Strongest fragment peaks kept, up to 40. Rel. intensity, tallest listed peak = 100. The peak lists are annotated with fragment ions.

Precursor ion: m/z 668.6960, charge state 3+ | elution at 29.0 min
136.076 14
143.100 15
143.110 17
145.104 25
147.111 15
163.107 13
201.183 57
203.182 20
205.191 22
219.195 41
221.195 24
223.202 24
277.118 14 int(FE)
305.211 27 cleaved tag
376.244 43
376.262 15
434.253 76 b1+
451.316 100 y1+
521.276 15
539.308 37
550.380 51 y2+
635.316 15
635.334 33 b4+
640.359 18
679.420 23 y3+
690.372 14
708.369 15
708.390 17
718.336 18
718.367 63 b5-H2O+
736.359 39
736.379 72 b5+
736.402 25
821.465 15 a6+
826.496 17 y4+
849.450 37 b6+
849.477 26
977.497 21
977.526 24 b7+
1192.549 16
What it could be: {"(+304.21)-ESGGTLQNSFEVK(+304.21)": "99%"}
Modified residues: an iTRAQ 8-plex tag on the N-terminus and an iTRAQ 8-plex tag on K13
Chemical formula: C73[13C]14H142N22[15N]2O29
Monoisotopic mass: 2003.0785 Da
Precursor mass error: -6.1 ppm
Share of listed intensity explained: 47%
Source protein: Pregnancy zone protein-like (PZP, A0ABI7YCX2)
Organism: Felis catus
Precursor neutral mass: 2003.066 Da
Residues the ladder does not order: S2-G4, N8-S9

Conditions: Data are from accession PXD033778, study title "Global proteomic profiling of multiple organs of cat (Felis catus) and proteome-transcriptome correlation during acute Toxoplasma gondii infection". The sample under study is from Felis catus. Sample conditions: time: 7 days post-infection. Cleaved with trypsin. Tandem mass spectra were obtained on TripleTOF 5600.